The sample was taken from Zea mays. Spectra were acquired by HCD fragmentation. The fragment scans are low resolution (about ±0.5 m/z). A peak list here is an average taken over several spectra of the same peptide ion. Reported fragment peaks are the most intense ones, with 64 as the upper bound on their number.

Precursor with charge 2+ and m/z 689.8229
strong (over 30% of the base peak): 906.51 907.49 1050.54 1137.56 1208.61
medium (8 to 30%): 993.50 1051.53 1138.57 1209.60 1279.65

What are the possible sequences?
VAASGSPW[+15.9949]YGPDR
Chance of being right: 99%

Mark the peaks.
{"y7+": 906.51, "y7+ isotope": 907.49, "y8+": 993.50, "y9+": 1050.54, "y9+ isotope": 1051.53, "y10+": 1137.56, "y10+ isotope": 1138.57, "y11+": 1208.61, "y11+ isotope": 1209.60, "y12+": 1279.65}

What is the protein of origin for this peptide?
Chlorophyll a-b binding protein 1, chloroplastic (CAB1, P12329), residues 39 to 51.